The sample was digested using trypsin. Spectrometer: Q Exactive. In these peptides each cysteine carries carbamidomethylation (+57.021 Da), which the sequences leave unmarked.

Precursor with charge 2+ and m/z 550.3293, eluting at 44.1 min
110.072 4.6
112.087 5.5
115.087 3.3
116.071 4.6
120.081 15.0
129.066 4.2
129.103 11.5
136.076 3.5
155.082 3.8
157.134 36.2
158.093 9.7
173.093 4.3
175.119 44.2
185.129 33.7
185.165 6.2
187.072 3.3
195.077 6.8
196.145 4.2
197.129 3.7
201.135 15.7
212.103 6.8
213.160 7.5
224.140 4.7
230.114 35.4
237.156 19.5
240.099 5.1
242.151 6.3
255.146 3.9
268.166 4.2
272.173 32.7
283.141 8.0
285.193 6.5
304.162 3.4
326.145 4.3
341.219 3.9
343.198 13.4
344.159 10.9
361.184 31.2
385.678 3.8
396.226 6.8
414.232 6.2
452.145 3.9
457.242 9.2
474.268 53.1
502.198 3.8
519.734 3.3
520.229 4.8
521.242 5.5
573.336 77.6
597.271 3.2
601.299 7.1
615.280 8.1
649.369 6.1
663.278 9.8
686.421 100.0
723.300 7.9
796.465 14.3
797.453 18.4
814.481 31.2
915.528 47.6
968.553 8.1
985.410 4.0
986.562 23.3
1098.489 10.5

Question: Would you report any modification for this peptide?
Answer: No, none to report.

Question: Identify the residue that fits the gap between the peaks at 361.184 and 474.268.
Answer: The step is 113.084; leucine or isoleucine (L/I) has residue mass 113.084 and matches it.

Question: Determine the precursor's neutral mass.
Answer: Taking the proton mass 1.00728 off the m/z and then multiplying by 2 gives 1098.644 Da.

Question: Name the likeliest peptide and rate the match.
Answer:
1. LATQLVLGER, high, 99%

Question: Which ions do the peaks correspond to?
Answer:
* 175.12 = y1
* 304.16 = y2
* 361.18 = y3
* 474.27 = y4
* 573.34 = y5
* 686.42 = y6
* 814.48 = y7
* 915.53 = y8
* 986.56 = y9
* 185.13 = b2
* 414.23 = b4
* 158.09 = y1-NH3
* 344.16 = y3-NH3
* 457.24 = y4-NH3
* 796.47 = y7-H2O
* 797.45 = y7-NH3
* 968.55 = y9-H2O
* 268.17 = b3-H2O
* 396.23 = b4-H2O
* 157.13 = a2
* 155.08 = internal-AT-H2O
* 173.09 = internal-AT
* 185.17 = internal-LV-CO
* 187.07 = internal-GE
* 212.10 = internal-TQ-H2O
* 213.16 = internal-LV
* 230.11 = internal-TQ
* 242.15 = internal-QL
* 341.22 = internal-QLV
* 343.20 = internal-TQL
* 112.09 = immonium R-NH3

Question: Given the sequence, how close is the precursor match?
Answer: Theory gives m/z 550.3271; the error is then +3.9 ppm.

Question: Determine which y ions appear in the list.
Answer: y1, y2, y3, y4, y5, y6, y7, y8 and y9.